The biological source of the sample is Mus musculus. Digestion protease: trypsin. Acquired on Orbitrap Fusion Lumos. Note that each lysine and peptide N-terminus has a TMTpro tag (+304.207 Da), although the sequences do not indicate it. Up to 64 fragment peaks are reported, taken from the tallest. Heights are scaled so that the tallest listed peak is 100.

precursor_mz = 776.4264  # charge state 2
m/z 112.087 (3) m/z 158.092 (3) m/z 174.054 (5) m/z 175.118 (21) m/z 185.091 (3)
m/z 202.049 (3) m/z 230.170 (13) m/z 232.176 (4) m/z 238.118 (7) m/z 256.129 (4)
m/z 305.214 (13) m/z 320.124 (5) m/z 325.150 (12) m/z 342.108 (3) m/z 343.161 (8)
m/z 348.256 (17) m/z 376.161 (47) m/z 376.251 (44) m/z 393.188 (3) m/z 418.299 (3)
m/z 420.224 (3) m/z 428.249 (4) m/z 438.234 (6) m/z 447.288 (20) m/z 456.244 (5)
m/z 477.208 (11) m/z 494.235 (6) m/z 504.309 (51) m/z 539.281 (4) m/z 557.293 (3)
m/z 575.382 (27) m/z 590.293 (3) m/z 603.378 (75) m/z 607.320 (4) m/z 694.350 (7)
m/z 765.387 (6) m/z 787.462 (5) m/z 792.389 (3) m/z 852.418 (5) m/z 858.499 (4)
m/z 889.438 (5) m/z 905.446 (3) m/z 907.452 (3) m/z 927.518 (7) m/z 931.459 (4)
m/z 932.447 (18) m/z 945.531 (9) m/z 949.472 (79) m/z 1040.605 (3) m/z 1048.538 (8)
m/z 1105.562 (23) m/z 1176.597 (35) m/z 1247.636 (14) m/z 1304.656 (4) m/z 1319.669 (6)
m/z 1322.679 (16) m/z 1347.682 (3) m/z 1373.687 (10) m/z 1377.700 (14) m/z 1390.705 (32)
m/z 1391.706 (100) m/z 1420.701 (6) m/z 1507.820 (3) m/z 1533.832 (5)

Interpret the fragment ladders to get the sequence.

With m/z 776.4264 and charge 2+, the precursor has a neutral mass of 1550.838 Da.

y series (read from the C-terminus; start 19.018, water plus a proton):
y1 175.118: +156.100 = R
y ion 393.188: +218.070 = tentatively A + M(+15.99), or M + S, order unknown
y ion 494.235: +101.047 = T
y ion 607.320: +113.085 = L/I
y ion 694.350: +87.030 = S
y ion 765.387: +71.037 = A
y ion 852.418: +87.031 = S
y ion 949.472: +97.054 = P
y ion 1048.538: +99.066 = V
y ion 1105.562: +57.024 = G
y ion 1176.597: +71.035 = A
MH+ - last y ion: 375.25 = A with the terminal +304.21

We read the b series from the N-terminus, starting from a proton (1.007):
b1 376.251: +375.244 = A with the terminal +304.21
b2 447.288: +71.037 = A
b3 504.309: +57.021 = G
b4 603.378: +99.069 = V
b6 787.462: +184.084 = tentatively P + S, order unknown
b7 858.499: +71.037 = A
b8 945.531: +87.032 = S

Combined: AAGVPSASLT<218.070>R. These steps give only the mass of each gap. L stands for leucine or isoleucine, which have the same mass.

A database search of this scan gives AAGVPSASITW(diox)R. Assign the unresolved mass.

The gap of 218.070 is W(diox), calculated 218.069.
Whole peptide: calculated 1550.838 Da, measured 1550.838.

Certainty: probable, 90%
Interpreted peaks: 949.472: y_8+; 603.378: b_4+; 504.309: b_3+; 376.161: y_2-NH3+; 376.251: b_1+; 1176.597: y_11+; 575.382: a_4+; 1105.562: y_10+; 175.118: y_1+; 447.288: b_2+; 932.447: y_8-NH3+; 348.256: a_1+; 305.214: whole tag; 477.208: y_3-NH3+; 945.531: b_8+; 1048.538: y_9+; 343.161: internal PSAS; 238.118: internal PSA-H2O; 694.350: y_5+; 927.518: b_8-H2O+; 494.235: y_3+; 765.387: y_6+; 320.124: internal TW(diox); 787.462: b_6+; 456.244: internal PSASI; 852.418: y_7+; 607.320: y_4+; 931.459: y_8-H2O+; 858.499: b_7+; 256.129: internal PSA; 557.293: internal PSASIT; 393.188: y_2+; 158.092: y_1-NH3+; 112.087: imm(R-NH3); 1040.605: b_9-H2O+; 185.091: internal PS; 590.293: y_4-NH3+